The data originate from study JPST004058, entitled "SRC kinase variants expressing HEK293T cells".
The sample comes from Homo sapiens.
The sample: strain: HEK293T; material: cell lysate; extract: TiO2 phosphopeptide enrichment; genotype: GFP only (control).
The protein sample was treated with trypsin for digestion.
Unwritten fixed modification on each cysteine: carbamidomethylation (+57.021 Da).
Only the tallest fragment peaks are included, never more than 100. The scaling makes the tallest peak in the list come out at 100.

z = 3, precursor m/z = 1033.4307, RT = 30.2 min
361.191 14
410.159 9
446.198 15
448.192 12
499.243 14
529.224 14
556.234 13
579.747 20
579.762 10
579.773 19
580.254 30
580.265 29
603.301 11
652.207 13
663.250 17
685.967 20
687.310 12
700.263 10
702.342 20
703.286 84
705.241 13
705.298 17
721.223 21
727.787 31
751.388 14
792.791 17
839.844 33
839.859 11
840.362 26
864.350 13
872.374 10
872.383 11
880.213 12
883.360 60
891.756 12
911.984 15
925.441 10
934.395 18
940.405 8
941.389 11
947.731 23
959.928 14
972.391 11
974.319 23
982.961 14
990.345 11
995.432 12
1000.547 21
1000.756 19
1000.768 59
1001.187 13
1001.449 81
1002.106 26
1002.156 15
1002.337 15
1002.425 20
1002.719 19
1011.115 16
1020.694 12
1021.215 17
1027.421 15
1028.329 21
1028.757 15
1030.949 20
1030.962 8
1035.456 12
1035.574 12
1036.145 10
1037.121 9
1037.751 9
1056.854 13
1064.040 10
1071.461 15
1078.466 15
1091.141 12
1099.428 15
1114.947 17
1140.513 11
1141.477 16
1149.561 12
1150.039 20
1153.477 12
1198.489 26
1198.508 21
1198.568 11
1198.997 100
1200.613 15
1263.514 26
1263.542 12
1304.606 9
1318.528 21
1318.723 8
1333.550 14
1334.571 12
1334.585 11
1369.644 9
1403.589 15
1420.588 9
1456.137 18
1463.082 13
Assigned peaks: [(361.191, "y2 +WR"), (579.762, "y9^2"), (663.250, "y10^2 +S(+79.97)"), (839.844, "y13^2 +PQQ"), (883.360, "y14^2 +S"), (1030.949, "y17^2 +PVV"), (1198.489, "y20^2 +PAS(+79.97)"), (703.286, "b7"), (1333.550, "b13"), (1420.588, "b14 +S"), (1140.513, "y9-H2O"), (1141.477, "y9-NH3"), (1318.528, "y22-NH3^2"), (556.234, "b6-H2O"), (940.405, "b10-H3PO4"), (1403.589, "b14-NH3"), (1000.768, "parent-H3PO4^3"), (1027.421, "parent-H2O^3")]
Candidate peptides: {"TSADAQEPAS(+79.97)PVVSPQQS(+79.97)PPTS(+79.97)PHTWR": "35%"}
Precursor neutral mass: 3097.270 Da